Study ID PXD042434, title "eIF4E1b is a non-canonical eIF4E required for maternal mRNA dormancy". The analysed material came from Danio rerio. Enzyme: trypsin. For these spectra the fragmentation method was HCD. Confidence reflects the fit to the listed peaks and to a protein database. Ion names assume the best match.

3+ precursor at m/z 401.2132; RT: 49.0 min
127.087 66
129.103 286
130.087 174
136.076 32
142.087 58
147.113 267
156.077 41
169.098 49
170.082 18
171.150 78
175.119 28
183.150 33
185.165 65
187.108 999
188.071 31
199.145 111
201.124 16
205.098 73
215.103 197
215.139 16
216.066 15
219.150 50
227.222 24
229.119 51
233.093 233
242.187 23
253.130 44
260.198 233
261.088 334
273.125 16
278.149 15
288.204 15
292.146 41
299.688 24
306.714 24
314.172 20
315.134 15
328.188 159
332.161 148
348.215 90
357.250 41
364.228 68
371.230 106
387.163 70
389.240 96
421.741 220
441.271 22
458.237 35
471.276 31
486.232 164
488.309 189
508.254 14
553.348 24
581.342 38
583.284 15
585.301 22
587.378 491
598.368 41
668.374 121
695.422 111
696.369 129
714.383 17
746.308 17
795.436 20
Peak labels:
261.088  b2
129.103  y1-H2O
147.113  y1
260.198  y2
233.093  a2
421.741  y7^2
130.087  y1-NH3
486.232  int VDDR
332.161  a3
387.163  int DDR
364.228  y6^2
357.250  y3
136.076  Y immonium
471.276  y8^2
306.714  y5^2
242.187  y2-H2O
746.308  b6
Likeliest peptide: D[Dehydrated]YVDDRVPLK
Estimated probability: 0.90
Mods: dehydration on D1 | Calculated monoisotopic mass: 1200.6139 Da | Error: +3.2 ppm | Share of listed intensity explained: 37% | Cleavages seen: 8 of 9 | Protein: Eukaryotic translation initiation factor 4E transporter isoform X1 (eif4enif1, A0AC58JRD3) | Residues: 81-90 | Order not shown by the fragments: D1-Y2